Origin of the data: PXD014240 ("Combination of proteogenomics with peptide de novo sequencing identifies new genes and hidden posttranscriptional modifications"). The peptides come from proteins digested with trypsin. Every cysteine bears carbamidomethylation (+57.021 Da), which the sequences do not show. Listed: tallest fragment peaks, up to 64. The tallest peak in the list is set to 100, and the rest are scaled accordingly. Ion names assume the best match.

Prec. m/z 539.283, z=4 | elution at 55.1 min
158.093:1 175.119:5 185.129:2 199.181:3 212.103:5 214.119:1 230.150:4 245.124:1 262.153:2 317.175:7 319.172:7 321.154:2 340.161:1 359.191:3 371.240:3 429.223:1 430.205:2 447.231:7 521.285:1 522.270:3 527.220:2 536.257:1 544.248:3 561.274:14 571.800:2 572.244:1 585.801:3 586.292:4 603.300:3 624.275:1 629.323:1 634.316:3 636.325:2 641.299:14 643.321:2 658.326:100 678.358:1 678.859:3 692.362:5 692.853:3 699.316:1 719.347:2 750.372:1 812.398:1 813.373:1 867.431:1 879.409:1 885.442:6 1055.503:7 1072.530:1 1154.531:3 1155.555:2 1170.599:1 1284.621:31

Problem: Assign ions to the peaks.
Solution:
158.09	y1-NH3
175.12	y1
212.10	int PN
214.12	int VN
230.15	b2
245.12	y2-NH3
262.15	y2
319.17	y3
321.15	y6-NH3++
340.16	int PNQ
359.19	b3
429.22	y4-H2O
430.21	y4-NH3
447.23	y4
536.26	b8++
544.25	y5-NH3
561.27	y5
585.80	b9++
634.32	b10-NH3++
641.30	y6-NH3
658.33	y6
692.36	b11++
867.43	b7-H2O
885.44	b7
1170.60	b9
1284.62	b10

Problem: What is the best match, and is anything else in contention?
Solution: TKELFEHWVNVLPNQGSR [almost certain]

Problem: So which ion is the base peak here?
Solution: What appears at m/z 658.326 is y6, namely the last 6 residues (PNQGSR), charge 1+.

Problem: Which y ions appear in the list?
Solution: y1, y2, y3, y4, y5 and y6.

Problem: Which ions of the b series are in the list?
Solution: b2, b3, b7, b8, b9, b10 and b11.